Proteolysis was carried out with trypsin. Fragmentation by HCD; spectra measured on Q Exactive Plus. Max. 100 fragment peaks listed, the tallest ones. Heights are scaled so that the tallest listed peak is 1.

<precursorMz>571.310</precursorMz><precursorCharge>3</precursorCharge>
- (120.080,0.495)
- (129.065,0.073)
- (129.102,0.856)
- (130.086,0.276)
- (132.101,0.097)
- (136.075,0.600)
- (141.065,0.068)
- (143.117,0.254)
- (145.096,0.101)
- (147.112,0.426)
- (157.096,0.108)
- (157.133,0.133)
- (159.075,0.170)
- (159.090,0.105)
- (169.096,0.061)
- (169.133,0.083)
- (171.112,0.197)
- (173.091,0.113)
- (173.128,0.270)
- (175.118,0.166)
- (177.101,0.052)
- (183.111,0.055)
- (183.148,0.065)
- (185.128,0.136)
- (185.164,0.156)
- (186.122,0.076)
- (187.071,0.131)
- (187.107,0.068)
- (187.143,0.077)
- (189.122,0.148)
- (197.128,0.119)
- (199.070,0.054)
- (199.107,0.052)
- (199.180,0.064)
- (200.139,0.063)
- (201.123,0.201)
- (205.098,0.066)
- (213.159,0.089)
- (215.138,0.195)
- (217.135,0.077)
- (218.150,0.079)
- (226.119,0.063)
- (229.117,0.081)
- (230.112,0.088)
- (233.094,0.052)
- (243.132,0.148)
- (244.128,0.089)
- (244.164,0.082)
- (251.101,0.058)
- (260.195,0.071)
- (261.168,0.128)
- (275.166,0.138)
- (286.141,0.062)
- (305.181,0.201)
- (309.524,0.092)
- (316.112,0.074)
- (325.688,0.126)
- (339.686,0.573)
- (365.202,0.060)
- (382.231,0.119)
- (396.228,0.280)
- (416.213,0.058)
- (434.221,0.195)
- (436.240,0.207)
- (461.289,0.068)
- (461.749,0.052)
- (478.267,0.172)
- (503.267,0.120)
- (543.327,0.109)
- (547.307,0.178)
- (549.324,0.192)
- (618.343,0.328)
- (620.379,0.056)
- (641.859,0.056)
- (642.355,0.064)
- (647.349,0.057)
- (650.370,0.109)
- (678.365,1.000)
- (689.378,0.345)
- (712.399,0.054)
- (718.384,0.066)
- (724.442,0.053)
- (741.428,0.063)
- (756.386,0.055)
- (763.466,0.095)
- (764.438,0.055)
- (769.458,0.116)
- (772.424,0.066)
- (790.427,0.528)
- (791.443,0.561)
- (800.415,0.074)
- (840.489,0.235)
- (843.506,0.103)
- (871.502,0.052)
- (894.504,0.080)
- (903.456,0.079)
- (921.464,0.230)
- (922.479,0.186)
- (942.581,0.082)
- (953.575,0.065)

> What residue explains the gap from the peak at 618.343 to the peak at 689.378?
They sit 71.035 apart, and that matches alanine (A) (residue mass 71.037).

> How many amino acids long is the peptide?
16 amino acid residues.

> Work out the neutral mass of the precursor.
1710.908 Da, the result of (m/z minus 1.00728) times 3.

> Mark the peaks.
129.102	y1-H2O
130.086	y1-NH3
141.065	internal SA-H2O
145.096	internal TA-CO
147.112	y1
157.133	internal AL-CO
159.075	internal SA
173.091	internal TA
185.128	internal AL
200.139	y2-H2O
201.123	y2-NH3
205.098	internal MT-CO
215.138	internal LE-CO
218.150	y2
226.119	internal TAA-H2O
233.094	internal MT
243.132	internal LE
244.128	internal TAA
275.166	b5^2
305.181	y3
339.686	b6^2
365.202	b3
396.228	b7^2
416.213	y4-H2O
434.221	y4
436.240	b4
461.749	b8^2
503.267	b9-H2O^2
547.307	y5
549.324	b5
618.343	y6
650.370	a6
678.365	b6
689.378	y7
772.424	y8-H2O
790.427	y8
791.443	b7
903.456	y9-H2O
921.464	y9

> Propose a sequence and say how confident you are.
{"ARHALEIMTAAIESAK": "99%"}